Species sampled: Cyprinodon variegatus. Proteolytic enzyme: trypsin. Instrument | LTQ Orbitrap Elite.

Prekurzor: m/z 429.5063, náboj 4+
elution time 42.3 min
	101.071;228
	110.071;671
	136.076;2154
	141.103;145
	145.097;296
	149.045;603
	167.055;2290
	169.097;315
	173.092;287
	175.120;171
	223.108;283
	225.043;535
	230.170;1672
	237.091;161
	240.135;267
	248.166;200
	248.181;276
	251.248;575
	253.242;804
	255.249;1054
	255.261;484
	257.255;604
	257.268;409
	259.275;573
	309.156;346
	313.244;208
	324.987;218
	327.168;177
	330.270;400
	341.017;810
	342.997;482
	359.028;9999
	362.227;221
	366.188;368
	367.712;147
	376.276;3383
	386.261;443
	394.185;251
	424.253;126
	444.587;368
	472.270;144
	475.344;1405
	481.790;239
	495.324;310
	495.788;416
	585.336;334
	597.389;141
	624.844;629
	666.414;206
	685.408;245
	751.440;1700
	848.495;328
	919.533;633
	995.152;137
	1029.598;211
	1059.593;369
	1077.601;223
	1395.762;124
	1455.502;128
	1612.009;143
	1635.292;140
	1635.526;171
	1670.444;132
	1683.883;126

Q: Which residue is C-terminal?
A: K, lysine.

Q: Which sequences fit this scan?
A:
1) AGQHK[TMT6plex]PAASYVK[TMT6plex] - confident, 99%

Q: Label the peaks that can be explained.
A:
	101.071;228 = a(2)
	110.071;671 = imm(H)
	136.076;2154 = imm(Y)
	141.103;145 = none
	145.097;296 = none
	149.045;603 = none
	167.055;2290 = none
	169.097;315 = none
	173.092;287 = none
	175.120;171 = none
	223.108;283 = none
	225.043;535 = none
	230.170;1672 = tag ion
	237.091;161 = none
	240.135;267 = int(PAA)
	248.166;200 = none
	248.181;276 = none
	251.248;575 = none
	253.242;804 = none
	255.249;1054 = none
	255.261;484 = none
	257.255;604 = none
	257.268;409 = none
	259.275;573 = none
	309.156;346 = none
	313.244;208 = none
	324.987;218 = none
	327.168;177 = int(PAAS)
	330.270;400 = none
	341.017;810 = none
	342.997;482 = none
	359.028;9999 = none
	362.227;221 = none
	366.188;368 = a(4)
	367.712;147 = b(5)-NH3^2+
	376.276;3383 = y(1)
	386.261;443 = none
	394.185;251 = b(4)
	424.253;126 = none
	444.587;368 = none
	472.270;144 = none
	475.344;1405 = y(2)
	481.790;239 = none
	495.324;310 = none
	495.788;416 = b(8)^2+
	585.336;334 = none
	597.389;141 = int(K[TMT6plex]PAA)
	624.844;629 = none
	666.414;206 = none
	685.408;245 = none
	751.440;1700 = b(5)
	848.495;328 = b(6)
	919.533;633 = b(7)
	995.152;137 = none
	1029.598;211 = none
	1059.593;369 = b(9)-H2O
	1077.601;223 = b(9)
	1395.762;124 = none
	1455.502;128 = none
	1612.009;143 = none
	1635.292;140 = none
	1635.526;171 = none
	1670.444;132 = none
	1683.883;126 = none